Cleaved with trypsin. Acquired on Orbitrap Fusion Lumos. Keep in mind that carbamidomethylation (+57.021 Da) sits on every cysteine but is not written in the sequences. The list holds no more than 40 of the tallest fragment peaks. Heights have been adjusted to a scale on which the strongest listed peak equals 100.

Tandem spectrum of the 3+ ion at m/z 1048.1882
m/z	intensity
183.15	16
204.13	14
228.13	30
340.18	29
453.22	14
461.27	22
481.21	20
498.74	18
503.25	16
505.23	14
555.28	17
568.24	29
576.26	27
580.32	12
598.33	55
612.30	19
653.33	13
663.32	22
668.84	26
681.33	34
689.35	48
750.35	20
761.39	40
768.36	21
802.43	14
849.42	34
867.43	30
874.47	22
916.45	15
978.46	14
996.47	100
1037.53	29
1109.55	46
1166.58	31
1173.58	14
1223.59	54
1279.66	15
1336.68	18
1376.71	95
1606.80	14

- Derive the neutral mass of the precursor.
  The calculation (m/z − 1.00728) × 3 returns 3141.543 Da.

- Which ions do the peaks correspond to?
  y(2) +GK at 204.13, y(5) +GTV at 461.27, y(6) +H at 598.33, y(7) +Y at 761.39, y(8) +L at 874.47, y(9) +Y at 1037.53, y(10) +E at 1166.58, y(11) +L at 1279.66, y(12) +P at 1376.71, y(14) +TE at 1606.80, b(5) at 481.21, b(6) +S at 568.24, b(7) +I at 681.33, b(8) +S at 768.36, b(9) +V at 867.43, b(10) +E at 996.47, b(10)^2 at 498.74, b(11) +L at 1109.55, b(11)^2 at 555.28, b(12) +N at 1223.59, b(12)^2 at 612.30, b(13) +L at 1336.68, b(13)^2 at 668.84, y(6)-H2O at 580.32, b(7)-H2O at 663.32, b(8)-H2O at 750.35, b(9)-H2O at 849.42, b(10)-H2O at 978.46, a(5) at 453.22, a(7) at 653.33, internal-LN at 228.13, internal-EPL at 340.18, internal-PLEY at 503.25

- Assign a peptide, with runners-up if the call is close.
  ASQGHSISVELNLAETEPLEYLYHGTVGK (almost certain)

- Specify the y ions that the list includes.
  y2, y5, y6, y7, y8, y9, y10, y11, y12 and y14.

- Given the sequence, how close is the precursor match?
  The error is -6.1 ppm relative to the theoretical m/z of 1048.1946.

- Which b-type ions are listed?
  b5, b6, b7, b8, b9, b10, b11, b12 and b13.

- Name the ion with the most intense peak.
  At m/z 996.47: b(10), corresponding to the first 10 residues (ASQGHSISVE), charge 1+.